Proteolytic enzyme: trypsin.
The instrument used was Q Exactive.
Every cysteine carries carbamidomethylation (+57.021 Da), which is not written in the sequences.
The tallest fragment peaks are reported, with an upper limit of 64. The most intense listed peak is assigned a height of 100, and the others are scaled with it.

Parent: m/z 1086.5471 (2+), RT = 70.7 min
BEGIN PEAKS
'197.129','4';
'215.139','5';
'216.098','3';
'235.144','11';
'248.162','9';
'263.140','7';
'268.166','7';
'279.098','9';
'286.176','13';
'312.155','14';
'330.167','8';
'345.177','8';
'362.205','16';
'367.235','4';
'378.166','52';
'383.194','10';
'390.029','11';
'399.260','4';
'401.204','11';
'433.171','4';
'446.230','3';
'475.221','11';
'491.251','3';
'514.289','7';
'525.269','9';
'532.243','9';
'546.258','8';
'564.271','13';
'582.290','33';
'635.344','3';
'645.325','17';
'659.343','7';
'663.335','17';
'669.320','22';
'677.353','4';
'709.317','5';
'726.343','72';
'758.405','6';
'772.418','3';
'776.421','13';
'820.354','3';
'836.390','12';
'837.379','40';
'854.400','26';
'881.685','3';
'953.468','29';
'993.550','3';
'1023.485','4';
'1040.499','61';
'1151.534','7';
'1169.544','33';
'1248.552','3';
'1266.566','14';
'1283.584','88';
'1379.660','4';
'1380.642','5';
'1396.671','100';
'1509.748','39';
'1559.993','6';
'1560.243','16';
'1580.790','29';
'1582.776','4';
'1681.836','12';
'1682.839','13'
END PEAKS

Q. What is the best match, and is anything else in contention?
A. VYDLTALLNESVQGSGYNTK
Estimated confidence: firm, 99%

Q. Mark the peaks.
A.
  197.129 LT-H2O internal
  215.139 LT internal
  216.098 NT internal
  235.144 a2
  248.162 y2
  263.140 b2
  268.166 LTA-H2O internal
  279.098 YD internal
  286.176 LTA internal
  312.155 DLT-H2O internal
  330.167 DLT internal
  345.177 y3-NH3
  362.205 y3
  378.166 b3
  399.260 LTAL internal
  401.204 DLTA internal
  491.251 b4
  525.269 y4
  564.271 y5-H2O
  582.290 y5
  635.344 a6
  645.325 b6-H2O
  663.335 b6
  669.320 y6
  709.317 y7-NH3
  726.343 y7
  758.405 b7-H2O
  776.421 b7
  836.390 y8-H2O
  837.379 y8-NH3
  854.400 y8
  953.468 y9
  1023.485 y10-NH3
  1040.499 y10
  1151.534 y11-H2O
  1169.544 y11
  1266.566 y12-NH3
  1283.584 y12
  1379.660 y13-NH3
  1396.671 y13
  1509.748 y14
  1580.790 y15
  1681.836 y16
  1682.839 y16 iso1

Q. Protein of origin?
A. F420-0--gamma-glutamyl ligase (FUT82_04200, A0A0B7GWU1, Treponema phagedenis), residues 217 to 236.